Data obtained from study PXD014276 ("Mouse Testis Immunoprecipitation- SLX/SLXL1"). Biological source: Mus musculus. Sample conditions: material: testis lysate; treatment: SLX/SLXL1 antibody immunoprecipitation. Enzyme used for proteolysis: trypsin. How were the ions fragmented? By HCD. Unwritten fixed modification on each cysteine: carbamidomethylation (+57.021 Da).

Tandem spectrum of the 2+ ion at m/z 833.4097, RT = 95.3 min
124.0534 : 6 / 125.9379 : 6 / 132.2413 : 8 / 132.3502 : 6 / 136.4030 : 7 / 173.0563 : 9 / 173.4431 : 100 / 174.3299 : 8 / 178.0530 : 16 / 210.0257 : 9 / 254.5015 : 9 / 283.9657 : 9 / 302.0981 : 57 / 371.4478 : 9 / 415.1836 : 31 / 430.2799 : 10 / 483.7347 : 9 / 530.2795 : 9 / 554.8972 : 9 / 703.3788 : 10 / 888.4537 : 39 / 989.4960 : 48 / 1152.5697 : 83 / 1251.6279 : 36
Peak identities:
- y_8, 888.4537
- y_9, 989.4960
- y_10, 1152.5697
- y_11, 1251.6279
- b_2, 173.0563
- b_3, 302.0981
- b_4, 415.1836
Proposed peptides:
1. DGEIVYTGTELAQNR (confidence 90%)
Modified residues: none | Precursor error: +2.6 ppm | Matched intensity: 56% | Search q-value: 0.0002 | Organism: Mus musculus